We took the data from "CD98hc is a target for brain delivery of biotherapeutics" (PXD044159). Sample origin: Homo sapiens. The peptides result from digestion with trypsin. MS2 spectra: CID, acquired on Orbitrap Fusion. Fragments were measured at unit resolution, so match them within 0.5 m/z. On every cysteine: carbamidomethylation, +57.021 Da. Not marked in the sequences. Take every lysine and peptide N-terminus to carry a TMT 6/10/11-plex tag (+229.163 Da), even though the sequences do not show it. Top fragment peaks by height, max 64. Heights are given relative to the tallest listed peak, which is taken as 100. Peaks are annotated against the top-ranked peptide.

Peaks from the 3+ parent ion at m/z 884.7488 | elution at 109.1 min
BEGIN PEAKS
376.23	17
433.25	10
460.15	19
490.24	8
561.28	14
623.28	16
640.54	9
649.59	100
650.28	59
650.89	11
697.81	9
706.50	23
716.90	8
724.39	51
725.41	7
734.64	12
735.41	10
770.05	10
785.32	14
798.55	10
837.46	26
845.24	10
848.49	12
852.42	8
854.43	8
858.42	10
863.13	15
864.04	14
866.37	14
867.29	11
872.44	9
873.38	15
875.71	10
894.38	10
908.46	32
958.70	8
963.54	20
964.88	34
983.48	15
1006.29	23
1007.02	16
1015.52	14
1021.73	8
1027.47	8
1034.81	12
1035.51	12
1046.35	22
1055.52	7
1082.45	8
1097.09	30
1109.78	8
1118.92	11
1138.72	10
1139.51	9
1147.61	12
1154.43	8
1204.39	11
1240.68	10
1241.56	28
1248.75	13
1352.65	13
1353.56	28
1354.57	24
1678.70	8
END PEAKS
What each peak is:
376.23 y1
460.15 b2
490.24 y2
561.28 y3
623.28 b3
706.50 y9++
724.39 y4
725.41 y4 isotope
770.05 y16+++
837.46 y5
908.46 b12++
964.88 b13++
1015.52 y14++
1027.47 b6
1046.35 b14++
1082.45 b15++
1097.09 y15++
1154.43 y16++
1241.56 b8
1678.70 b11
Suggested sequence: DDYPFCVDCYNHLYANK (prob. 99%)
Mods: only the fixed ones; Monoisotopic mass: 2651.2190 Da; Precursor error: +2.1 ppm; Intensity explained: 36%; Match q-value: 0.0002; Source protein: Four and a half LIM domains protein 5 (FHL5, Q5TD97); Residues: 205-221; Organism: Homo sapiens; Measured neutral mass: 2651.225 Da